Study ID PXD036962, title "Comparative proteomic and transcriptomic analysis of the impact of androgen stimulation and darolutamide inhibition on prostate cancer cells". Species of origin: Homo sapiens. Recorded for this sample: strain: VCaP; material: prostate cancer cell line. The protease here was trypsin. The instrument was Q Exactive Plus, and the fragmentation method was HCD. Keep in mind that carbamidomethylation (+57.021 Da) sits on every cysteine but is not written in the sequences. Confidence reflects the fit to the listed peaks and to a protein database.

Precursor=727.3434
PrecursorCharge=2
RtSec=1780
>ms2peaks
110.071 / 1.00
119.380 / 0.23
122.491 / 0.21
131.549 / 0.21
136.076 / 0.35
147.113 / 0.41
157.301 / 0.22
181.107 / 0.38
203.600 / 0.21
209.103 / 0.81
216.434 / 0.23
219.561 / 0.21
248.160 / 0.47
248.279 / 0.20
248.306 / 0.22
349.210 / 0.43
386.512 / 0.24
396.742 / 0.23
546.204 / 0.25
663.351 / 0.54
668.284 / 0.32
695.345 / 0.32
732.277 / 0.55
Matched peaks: 147.113: y1, 248.160: y2, 349.210: y3, 209.103: b2, 732.277: b6, 668.284: b6-64, 181.107: a2, 695.345: parent-64^2, 110.071: imm. H, 136.076: imm. Y
ID: HAM[+15.9949]TM[+15.9949]QPYLTTK [90%]
PTMs: oxidation on M3 and oxidation on M5; Precursor error: -1.3 ppm; Matched intensity: 61%; Bonds covered: 5 of 11; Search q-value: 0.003; Protein's organism: Homo sapiens; Observed mass: 1452.672 Da